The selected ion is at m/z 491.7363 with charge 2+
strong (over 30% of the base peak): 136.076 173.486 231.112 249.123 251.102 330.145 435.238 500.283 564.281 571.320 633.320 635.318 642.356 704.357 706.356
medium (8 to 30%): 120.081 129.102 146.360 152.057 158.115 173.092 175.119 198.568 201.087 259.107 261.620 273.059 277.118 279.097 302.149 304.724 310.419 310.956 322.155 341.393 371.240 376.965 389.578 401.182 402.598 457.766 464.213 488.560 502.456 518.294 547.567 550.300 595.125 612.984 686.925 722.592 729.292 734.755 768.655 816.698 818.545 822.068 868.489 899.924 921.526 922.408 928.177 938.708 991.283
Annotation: {"y6-CH4SO": 642.36, "y5": 635.32, "y6": 706.36, "y4": 564.28, "y5-CH4SO": 571.32, "b3-H2O": 330.15, "y3": 435.24, "y4-CH4SO": 500.28, "a2": 249.12, "y1": 175.12, "imm F": 120.08, "y3-CH4SO": 371.24, "y2": 322.16, "b2": 277.12, "b2-H2O": 259.11, "b4-H2O": 401.18}
Match: EFAAEIM(ox)R [0.99]
Formula: C42H67N11O14S | Calculated monoisotopic mass: 981.4590 Da | Share of listed intensity explained: 39% | Backbone bonds with an ion: 6 of 7 | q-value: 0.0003 | Residues the ladder does not order: E1-F2

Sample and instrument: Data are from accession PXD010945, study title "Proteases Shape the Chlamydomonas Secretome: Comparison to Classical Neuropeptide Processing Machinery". Origin (species): Chlamydomonas reinhardtii. Sample details: material: soluble secretome of mating gametes; extract: SDS-PAGE gel slice, tryptic digest. The enzyme used for digestion was trypsin. Mass spectrometer: Orbitrap Fusion.